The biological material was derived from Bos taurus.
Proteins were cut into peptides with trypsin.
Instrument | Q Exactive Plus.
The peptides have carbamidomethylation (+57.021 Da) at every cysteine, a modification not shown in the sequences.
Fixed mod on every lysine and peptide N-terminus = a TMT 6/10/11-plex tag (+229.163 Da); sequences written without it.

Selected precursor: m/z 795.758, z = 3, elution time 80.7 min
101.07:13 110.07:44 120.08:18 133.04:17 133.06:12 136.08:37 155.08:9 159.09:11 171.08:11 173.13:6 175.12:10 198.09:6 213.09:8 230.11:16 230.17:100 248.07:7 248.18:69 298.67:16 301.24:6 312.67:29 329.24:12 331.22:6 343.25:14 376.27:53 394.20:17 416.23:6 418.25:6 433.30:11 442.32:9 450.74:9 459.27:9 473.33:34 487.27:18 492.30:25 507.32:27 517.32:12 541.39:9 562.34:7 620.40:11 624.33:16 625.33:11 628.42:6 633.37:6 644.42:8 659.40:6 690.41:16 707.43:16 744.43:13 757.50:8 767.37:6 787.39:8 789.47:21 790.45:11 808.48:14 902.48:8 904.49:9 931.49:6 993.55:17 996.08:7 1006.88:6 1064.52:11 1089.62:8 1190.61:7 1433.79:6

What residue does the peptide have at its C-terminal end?
K (lysine).

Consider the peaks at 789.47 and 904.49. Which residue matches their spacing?
The interval measures 115.02 and matches asparagine (N) with deamidation, residue mass 115.03.

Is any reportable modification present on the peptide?
Yes - deamidation on N6.

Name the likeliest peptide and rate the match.
1) VYPTVN(+0.98)CQSLGQTSLMK, 0.98

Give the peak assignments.
101.07 = imm(Q) | 133.04 = imm(C(cam)) | 136.08 = imm(Y) | 230.17 = tag ion | 301.24 = a1 | 329.24 = b1 | 376.27 = y1 | 492.30 = b2 | 507.32 = y2 | 620.40 = y3 | 690.41 = b4 | 707.43 = y4 | 789.47 = b5 | 790.45 = y5-H2O | 808.48 = y5 | 904.49 = b6 | 993.55 = y7 | 1064.52 = b7 | 1089.62 = y8-NH3